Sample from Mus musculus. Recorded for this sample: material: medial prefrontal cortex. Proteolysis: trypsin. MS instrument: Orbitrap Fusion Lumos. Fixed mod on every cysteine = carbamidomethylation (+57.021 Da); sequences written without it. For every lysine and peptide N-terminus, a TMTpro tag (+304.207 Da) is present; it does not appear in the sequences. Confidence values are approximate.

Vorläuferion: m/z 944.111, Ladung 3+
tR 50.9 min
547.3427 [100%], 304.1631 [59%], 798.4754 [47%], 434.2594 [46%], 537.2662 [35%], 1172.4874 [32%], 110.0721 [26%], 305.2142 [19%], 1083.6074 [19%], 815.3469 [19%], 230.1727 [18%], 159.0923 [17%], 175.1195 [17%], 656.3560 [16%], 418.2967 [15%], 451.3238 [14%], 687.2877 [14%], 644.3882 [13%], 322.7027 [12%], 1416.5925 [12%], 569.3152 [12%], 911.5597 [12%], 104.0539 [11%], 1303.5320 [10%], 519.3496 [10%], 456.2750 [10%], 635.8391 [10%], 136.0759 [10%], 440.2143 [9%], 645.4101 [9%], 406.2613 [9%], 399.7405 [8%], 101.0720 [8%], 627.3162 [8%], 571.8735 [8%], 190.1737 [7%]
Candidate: ELPPGIGDMAELMGGQDQHMDER - 99%
Mods: only the fixed ones
Elemental formula: C111[13C]7H189N31[15N]2O41S3
Theoretical neutral mass: 2829.3056 Da
Share of listed intensity explained: 75%
Bonds covered: 13 of 22
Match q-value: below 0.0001
Protein match: Janus kinase and microtubule-interacting protein 1 (Jakmip1, Q8BVL9)
Peak annotations: y1 = 175.1195 | y2 = 304.1631 | y5 = 687.2877 | y6 = 815.3469 | y10 = 1172.4874 | y11 = 1303.5320 | y12 = 1416.5925 | b1 = 434.2594 | b2 = 547.3427 | b3 = 644.3882 | b5 = 798.4754 | b6 = 911.5597 | b8 = 1083.6074 | a1 = 406.2613 | a2 = 519.3496 | int PGIGD = 440.2143 | int PPGIGD = 537.2662 | Q immonium = 101.0720 | M immonium = 104.0539 | H immonium = 110.0721 | tag ion = 305.2142